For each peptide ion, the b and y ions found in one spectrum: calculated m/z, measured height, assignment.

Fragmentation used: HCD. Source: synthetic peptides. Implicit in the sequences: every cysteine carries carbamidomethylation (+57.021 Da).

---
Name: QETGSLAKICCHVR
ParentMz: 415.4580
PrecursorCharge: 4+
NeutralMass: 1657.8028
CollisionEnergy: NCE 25
moz: [522.266,415.218,434.225,467.908,578.808,486.747,650.834,622.324,386.207,422.699,731.308,844.392,348.513,571.277,274.187,366.157,175.119,701.358,324.834,258.108,503.210,972.487,206.127,286.142]
h: [999,934,789,631,452,420,404,377,215,188,174,154,121,103,88,83,62,54,41,38,26,12,12,11]
ann: ["y8^2","y10^3","y11^3","y12^3","y9^2","y7^2","y11^2","y10^2","y9^3","y6^2","y5","y6","y8^3","y4","y2","y5^2","y1","y12^2","y7^3","b2","b5","y7","y3^2","y4^2"]

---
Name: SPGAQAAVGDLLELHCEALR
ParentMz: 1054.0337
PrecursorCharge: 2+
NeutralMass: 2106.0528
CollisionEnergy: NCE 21
moz: [961.991,1425.715,682.352,898.456,785.372,854.400,1027.499,1253.667,583.283,1524.784,648.313,512.246,1140.583,175.119,1322.695,1666.858,1595.821,1080.568,967.484,1209.611,897.962,798.414,441.209]
h: [999,715,512,442,414,398,370,326,325,318,258,248,233,212,177,176,174,148,136,132,119,110,106]
ann: ["y18^2","y12","b8","y7","y6","b10","y8","y10","b7","y13","y5","b6","y9","y1","b14","y15","y14","b12","b11","b13","y16^2","y14^2","b5"]

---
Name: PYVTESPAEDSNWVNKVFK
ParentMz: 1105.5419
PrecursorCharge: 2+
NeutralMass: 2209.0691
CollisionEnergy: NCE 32
moz: [261.123,1533.770,360.192,1620.802,635.388,1121.610,1850.892,767.388,677.314,590.282,1749.844,294.181,1236.637,810.904,393.250,461.239,734.456,1034.578,975.484,925.950,845.404,147.113]
h: [999,611,479,319,247,210,195,185,178,172,140,132,122,116,114,101,92,91,78,75,66,54]
ann: ["b2","y13","b3","y14","y5","y9","y16","y13^2","b6","b5","y15","y2","y10","y14^2","y3","b4","y6","y8","y17^2","y16^2","b8","y1"]

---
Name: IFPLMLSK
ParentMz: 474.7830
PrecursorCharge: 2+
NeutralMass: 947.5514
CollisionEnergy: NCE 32
moz: [688.406,344.707,478.269,591.353,347.229,261.160,234.145,835.475,147.113,418.241,358.213,602.337]
h: [999,495,290,186,164,150,114,66,50,35,19,8]
ann: ["y6","y6^2","y4","y5","y3","b2","y2","y7","y1","y7^2","b3","b5"]

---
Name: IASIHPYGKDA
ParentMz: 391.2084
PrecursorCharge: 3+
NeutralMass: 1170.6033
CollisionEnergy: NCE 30
moz: [650.314,529.767,394.190,494.248,205.082,390.198,553.262,325.661,185.128,787.373,333.177]
h: [999,425,419,280,266,244,218,157,146,88,85]
ann: ["y6","y10^2","y7^2","y9^2","y2","y4","y5","y6^2","b2","y7","y3"]

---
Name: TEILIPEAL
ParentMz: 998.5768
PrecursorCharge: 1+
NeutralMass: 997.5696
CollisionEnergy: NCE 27
moz: [429.234,457.266,344.182,570.350,231.098,867.482,332.182,655.403,667.403,796.445,203.139,768.487,132.102]
h: [999,783,300,256,46,31,11,9,7,5,4,4,3]
ann: ["y4","b4","b3","b5","b2","b8","y3","y6","b6","b7","y2","y7","y1"]

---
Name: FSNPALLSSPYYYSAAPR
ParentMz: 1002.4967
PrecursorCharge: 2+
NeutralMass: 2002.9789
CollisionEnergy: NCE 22
moz: [1261.585,1087.521,1374.669,828.425,1174.553,743.409,630.325,1487.753,272.172,517.241,830.441,917.473,343.209,1655.843,501.278,664.341,885.446,349.151,827.405,446.203,1558.790,414.246,990.468,1732.822,1340.652,1503.715,175.119,235.108]
h: [999,721,549,546,500,359,330,174,171,144,144,121,92,88,87,84,76,66,44,38,33,30,28,24,22,10,9,9]
ann: ["y11","y9","y12","y15^2","y10","b7","b6","y13","y2","b5","b8","b9","y3","y15","y5","y6","y16^2","b3","y7","b4","y14","y4","y8","b16","b12","b13","y1","b2"]

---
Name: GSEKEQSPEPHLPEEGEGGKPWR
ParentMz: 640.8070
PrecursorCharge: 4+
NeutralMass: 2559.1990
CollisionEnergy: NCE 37
moz: [458.251,621.299,700.389,1241.591,886.453,175.119,1015.490,1015.496,350.698,677.841,603.773,746.332,530.267,972.427,531.241,1144.538,643.367,794.897,659.299,443.730,508.251,361.198,497.916,829.432,572.773,586.346,773.363,660.315,402.198,1354.675,145.061,573.281,229.629,415.219,1319.623,1206.539,293.677,951.461,866.395,843.384,274.103]
h: [999,836,443,417,245,237,214,214,200,198,179,179,168,154,136,125,124,121,112,94,92,79,77,74,72,68,67,66,65,58,55,53,51,42,40,39,32,30,24,23,23]
ann: ["y3","y11^2","y6","y11","y8","y1","y18^2","y9","y6^2","y12^2","b11^2","b7","y14^3","b9","b5","y10","y5","y14^2","b6","y8^2","y9^2","y2","y13^3","y7","y10^2","y4","b14^2","b12^2","b4","y12","b2","y15^3","y3^2","y7^2","b12","b11","y4^2","y17^2","b16^2","b8","b3"]